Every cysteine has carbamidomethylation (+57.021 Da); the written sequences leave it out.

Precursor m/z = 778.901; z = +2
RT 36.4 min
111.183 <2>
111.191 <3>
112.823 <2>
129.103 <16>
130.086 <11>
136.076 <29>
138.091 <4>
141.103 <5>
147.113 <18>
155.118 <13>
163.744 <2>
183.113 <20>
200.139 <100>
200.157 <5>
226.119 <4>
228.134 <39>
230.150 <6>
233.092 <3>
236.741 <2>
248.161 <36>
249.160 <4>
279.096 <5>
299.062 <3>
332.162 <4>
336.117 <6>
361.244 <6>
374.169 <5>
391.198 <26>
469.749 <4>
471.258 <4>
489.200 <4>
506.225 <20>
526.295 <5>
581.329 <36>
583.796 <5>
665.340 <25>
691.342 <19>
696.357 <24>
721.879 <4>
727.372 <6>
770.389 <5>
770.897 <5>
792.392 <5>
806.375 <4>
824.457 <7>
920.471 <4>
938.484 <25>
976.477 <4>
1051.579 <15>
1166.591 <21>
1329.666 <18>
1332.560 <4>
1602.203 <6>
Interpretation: NLYDINKDGYITK (very strong)
Modified residues: none; Chemical formula: C70H109N17O23; Calculated mass: 1555.7882 Da; Backbone bonds with an ion: 11 of 12
Peak assignments: y1-H2O = 129.103, y1-NH3 = 130.086, imm Y = 136.076, y1 = 147.113, a2 = 200.139, b2 = 228.134, y2-H2O = 230.150, y2 = 248.161, YD internal = 279.096, DGY internal = 336.117, y3 = 361.244, b3-NH3 = 374.169, b3 = 391.198, y8(2+) = 469.749, DINK internal = 471.258, b4-NH3 = 489.200, b4 = 506.225, y9(2+) = 526.295, y5 = 581.329, y11(2+) = 665.340, y6 = 696.357, y12(2+) = 721.879, prec-NH3(2+) = 770.389, prec-NH3(2+) iso1 = 770.897, y7 = 824.457, y8 = 938.484, b8 = 976.477, y9 = 1051.579, y10 = 1166.591, y11 = 1329.666

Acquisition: Sample: Homo sapiens. Dissociation method: HCD.